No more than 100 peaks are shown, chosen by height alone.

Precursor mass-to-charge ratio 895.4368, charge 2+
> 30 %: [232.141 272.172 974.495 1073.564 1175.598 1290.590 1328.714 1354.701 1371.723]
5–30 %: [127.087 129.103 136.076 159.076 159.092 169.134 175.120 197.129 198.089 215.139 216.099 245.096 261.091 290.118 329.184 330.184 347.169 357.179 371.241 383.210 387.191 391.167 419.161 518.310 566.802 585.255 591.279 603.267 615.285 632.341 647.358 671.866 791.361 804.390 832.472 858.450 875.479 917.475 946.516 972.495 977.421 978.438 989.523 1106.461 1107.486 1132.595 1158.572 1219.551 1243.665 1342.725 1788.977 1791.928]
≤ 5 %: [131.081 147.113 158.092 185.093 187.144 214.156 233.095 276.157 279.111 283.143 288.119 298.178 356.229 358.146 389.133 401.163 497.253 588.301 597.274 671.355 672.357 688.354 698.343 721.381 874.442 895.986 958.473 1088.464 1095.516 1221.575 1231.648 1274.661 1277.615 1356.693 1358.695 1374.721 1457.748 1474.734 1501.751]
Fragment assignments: 175.120 [y(1) +R] | 272.172 [y(2) +P] | 371.241 [y(3) +V] | 518.310 [y(4) +F] | 647.358 [y(5) +E] | 875.479 [y(7) +GK[+43.0058]] | 989.523 [y(8) +N] | 1175.598 [y(9) +W] | 588.301 [y(9)^2] | 1274.661 [y(10) +V] | 1371.723 [y(11) +P] | 159.076 [b(2) +SA] | 290.118 [b(3) +M] | 419.161 [b(4) +E] | 615.285 [b(6) +PV] | 158.092 [y(1)-NH3] | 858.450 [y(7)-NH3] | 972.495 [y(8)-NH3] | 1158.572 [y(9)-NH3] | 1354.701 [y(11)-NH3] | 597.274 [b(6)-H2O] | 131.081 [a(2)] | 391.167 [a(4)] | 358.146 [internal-MEP] | 383.210 [internal-PVW] | 497.253 [internal-PVWN] | 159.092 [imm W]
Sequence: SAMEPVWNGK[+43.0058]EFVPR
Reliability: highly likely, 90%
Close rivals: none close
Molecular formula: C80H120N22O23S; Monoisotopic mass: 1788.8617 Da; Mass error: -1.5 ppm; Explained intensity: 36%; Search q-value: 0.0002; Measured neutral mass: 1788.859 Da; Order not shown by the fragments: S1-A2, G9-K10

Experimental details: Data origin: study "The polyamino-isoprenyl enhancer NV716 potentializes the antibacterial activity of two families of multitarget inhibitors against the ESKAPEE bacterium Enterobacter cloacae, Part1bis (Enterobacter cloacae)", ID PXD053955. The sample under study is from Enterobacter cloacae. Sample details: strain: ATCC 23355; material: cell lysate; extract: streptavidin enrichment of click-labelled proteins. The sample was digested using trypsin. The peptides were measured on Q Exactive Plus. Note that fragments of known charge are reported as if singly charged.